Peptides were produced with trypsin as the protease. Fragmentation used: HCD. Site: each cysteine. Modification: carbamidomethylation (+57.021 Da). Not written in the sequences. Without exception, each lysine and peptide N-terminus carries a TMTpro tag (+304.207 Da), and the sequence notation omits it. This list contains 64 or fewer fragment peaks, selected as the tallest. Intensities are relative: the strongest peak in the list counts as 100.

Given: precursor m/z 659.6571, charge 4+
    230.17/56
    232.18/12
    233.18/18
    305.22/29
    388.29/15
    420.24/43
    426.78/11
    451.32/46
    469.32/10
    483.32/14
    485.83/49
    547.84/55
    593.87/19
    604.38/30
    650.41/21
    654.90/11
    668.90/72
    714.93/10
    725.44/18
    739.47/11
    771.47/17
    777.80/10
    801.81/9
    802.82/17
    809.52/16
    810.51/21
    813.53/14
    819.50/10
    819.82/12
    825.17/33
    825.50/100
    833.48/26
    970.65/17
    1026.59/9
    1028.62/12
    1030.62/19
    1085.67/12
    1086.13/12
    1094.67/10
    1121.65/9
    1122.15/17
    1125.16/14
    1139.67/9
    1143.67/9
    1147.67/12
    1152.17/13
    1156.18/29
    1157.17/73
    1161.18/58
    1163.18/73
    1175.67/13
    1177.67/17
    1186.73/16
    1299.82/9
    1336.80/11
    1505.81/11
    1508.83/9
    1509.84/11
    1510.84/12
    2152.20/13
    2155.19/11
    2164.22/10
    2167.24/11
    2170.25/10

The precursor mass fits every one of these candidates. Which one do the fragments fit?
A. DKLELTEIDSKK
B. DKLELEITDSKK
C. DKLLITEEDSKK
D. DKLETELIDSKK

Choice B (DKLELEITDSKK). Compare the matched b and y ions: 15 for A, 20 for B, 9 for C and 12 for D.

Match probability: 99%
Assigned peaks: 451.32: y1; 970.65: y3; 485.83: y3(2+); 1186.73: y5; 593.87: y5(2+); 1299.82: y6; 650.41: y6(2+); 714.93: y7(2+); 771.47: y8(2+); 739.47: y11(3+); 420.24: b1; 426.78: b2(2+); 483.32: b3(2+); 1094.67: b4; 547.84: b4(2+); 604.38: b5(2+); 1336.80: b6; 668.90: b6(2+); 725.44: b7(2+); 833.48: b9(2+); 305.22: intact tag